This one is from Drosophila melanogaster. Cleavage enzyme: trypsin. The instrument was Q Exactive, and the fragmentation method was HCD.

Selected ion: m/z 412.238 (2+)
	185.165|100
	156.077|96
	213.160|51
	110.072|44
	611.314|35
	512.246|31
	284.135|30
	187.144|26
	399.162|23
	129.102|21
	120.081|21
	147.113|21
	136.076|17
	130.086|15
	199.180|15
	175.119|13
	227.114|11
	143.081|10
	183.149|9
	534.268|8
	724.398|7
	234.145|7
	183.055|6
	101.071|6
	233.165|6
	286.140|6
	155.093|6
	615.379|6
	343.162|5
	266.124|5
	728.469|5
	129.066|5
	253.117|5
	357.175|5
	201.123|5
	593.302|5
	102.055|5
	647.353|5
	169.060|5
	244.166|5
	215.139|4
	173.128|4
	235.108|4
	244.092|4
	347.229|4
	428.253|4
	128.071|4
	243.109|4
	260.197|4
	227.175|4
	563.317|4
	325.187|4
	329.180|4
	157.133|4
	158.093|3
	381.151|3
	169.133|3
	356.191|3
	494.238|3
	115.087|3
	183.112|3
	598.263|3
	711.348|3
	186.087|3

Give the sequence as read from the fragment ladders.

The precursor m/z of 412.238 at charge 2+ translates to a neutral mass of 822.461 Da.

For the y series, read from the C-terminus and start from water plus a proton (19.018):
y1 156.077: +137.059 = H
y2 227.114: +71.037 = A
y3 284.135: +57.021 = G
y4 399.162: +115.027 = D
y5 512.246: +113.084 = L/I
y6 611.314: +99.068 = V
y7 724.398: +113.084 = L/I
End of the y ladder to MH+: 99.07 = V

The matching sequence is VLVLDGAH, which has a calculated mass of 822.460 Da. These steps cannot tell L from I.

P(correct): 99%
Peak annotations:
101.071,int GA-CO
110.072,immonium H
129.066,int GA
156.077,y1
185.165,a2
213.160,b2
227.114,y2
244.092,int DGA
266.124,y3-H2O
284.135,y3
286.140,int LDG
357.175,int LDGA
381.151,y4-H2O
399.162,y4
494.238,y5-H2O
512.246,y5
593.302,y6-H2O
611.314,y6
724.398,y7